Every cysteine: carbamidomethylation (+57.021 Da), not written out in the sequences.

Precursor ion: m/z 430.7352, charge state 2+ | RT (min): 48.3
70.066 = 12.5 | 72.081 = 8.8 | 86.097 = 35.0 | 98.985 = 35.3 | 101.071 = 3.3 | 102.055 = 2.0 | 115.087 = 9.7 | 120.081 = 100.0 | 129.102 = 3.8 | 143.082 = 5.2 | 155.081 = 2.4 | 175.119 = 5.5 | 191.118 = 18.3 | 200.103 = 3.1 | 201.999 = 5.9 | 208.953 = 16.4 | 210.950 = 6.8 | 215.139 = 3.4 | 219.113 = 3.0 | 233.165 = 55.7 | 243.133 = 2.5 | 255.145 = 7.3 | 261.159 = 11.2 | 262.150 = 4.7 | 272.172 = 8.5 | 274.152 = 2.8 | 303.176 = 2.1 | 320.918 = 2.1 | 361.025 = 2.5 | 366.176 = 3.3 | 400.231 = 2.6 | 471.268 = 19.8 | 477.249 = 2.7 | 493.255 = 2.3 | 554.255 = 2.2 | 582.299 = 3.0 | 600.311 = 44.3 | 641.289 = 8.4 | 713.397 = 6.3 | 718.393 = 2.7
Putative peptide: FLEAQPR
How sure: 99%
Precursor error: +0.7 ppm | Backbone bonds with an ion: 6 of 6 | From protein: 2-dehydropantoate 2-reductase (PA1752, Q9I2Y5) | Residues: 309-315 | Protein's organism: Pseudomonas aeruginosa | Neutral mass: 859.456 Da
Fragment assignments:
m/z 70.066: P immonium
m/z 86.097: L/I immonium
m/z 101.071: Q immonium
m/z 102.055: E immonium
m/z 120.081: F immonium
m/z 175.119: y1
m/z 200.103: int(AQ)
m/z 215.139: int(LE-CO)
m/z 233.165: a2
m/z 243.133: int(LE)
m/z 255.145: y2-NH3
m/z 261.159: b2
m/z 272.172: y2
m/z 400.231: y3
m/z 471.268: y4
m/z 582.299: y5-H2O
m/z 600.311: y5
m/z 713.397: y6

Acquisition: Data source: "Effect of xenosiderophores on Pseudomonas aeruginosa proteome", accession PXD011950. The sample analysed here came from Pseudomonas aeruginosa PAO1. Cells lysed by sonication; protein precipitated with ammonium acetate in methanol, reduced, alkylated and digested with trypsin; nanoLC-MS/MS on an EASY-nLC 1000 with a Q Exactive Plus, label-free shotgun proteomics. Enzymatic digestion was performed using trypsin.